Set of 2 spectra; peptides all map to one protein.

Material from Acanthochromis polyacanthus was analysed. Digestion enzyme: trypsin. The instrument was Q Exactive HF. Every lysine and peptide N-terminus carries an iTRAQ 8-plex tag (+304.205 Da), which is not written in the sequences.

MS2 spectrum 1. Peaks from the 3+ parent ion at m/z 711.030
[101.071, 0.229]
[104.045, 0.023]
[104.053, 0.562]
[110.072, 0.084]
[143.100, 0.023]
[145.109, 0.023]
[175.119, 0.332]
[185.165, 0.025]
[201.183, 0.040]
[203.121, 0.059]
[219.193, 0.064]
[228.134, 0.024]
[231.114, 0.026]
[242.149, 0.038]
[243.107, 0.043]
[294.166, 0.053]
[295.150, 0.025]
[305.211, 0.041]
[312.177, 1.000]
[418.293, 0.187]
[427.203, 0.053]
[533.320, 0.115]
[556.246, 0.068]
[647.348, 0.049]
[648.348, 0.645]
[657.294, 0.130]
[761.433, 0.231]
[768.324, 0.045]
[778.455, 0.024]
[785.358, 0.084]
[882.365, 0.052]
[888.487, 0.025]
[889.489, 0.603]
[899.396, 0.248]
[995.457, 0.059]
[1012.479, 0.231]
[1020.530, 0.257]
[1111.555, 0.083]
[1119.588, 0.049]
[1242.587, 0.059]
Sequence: IDDLQMVLNQTEDHR, probability 99%
Fragment ions:
175.119 → y1
312.177 → y2
427.203 → y3
556.246 → y4
657.294 → y5
785.358 → y6
899.396 → y7
1012.479 → y8
1111.555 → y9
1242.587 → y10
418.293 → b1
533.320 → b2
648.348 → b3
761.433 → b4
889.489 → b5
1020.530 → b6
1119.588 → b7
294.166 → y2-18
295.150 → y2-17
768.324 → y6-17
882.365 → y7-17
995.457 → y8-17
203.121 → int. MV-28
228.134 → int. LN
231.114 → int. MV
242.149 → int. LQ
243.107 → int. NQ
101.071 → immonium Q
104.053 → immonium M
110.072 → immonium H
305.211 → whole tag

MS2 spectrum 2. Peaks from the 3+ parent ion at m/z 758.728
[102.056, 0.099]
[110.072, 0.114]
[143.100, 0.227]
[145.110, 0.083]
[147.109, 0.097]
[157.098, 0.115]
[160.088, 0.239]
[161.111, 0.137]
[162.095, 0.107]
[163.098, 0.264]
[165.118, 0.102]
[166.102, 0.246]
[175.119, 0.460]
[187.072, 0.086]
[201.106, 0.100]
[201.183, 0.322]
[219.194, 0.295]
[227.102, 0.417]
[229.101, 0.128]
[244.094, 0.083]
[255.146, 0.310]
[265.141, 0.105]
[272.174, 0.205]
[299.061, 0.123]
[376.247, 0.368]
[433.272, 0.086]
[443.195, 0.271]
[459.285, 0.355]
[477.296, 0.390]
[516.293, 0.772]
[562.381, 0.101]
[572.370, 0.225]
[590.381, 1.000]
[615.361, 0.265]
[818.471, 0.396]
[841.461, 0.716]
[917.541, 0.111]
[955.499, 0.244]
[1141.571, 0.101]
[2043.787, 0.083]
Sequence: ATIPMVDTGENPEVPFPR, probability 99%
Fragment ions:
175.119 → y1
272.174 → y2
516.293 → y4
615.361 → y5
841.461 → y7
955.499 → y8
1141.571 → y10
376.247 → b1
477.296 → b2
590.381 → b3
818.471 → b5
917.541 → b6
255.146 → y2-17
459.285 → b2-18
572.370 → b3-18
562.381 → a3
187.072 → int. GE
201.106 → int. PM-28
227.102 → int. PE
229.101 → int. PM
244.094 → int. EN
443.195 → int. PMVD
102.056 → immonium E

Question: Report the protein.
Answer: V-type proton ATPase subunit a (A0A3Q1FTF3).

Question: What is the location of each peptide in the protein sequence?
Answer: ATIPMVDTGENPEVPFPR (75-92), IDDLQMVLNQTEDHR (255-269).

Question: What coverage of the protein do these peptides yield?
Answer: 33 of 824 residues; coverage 4%.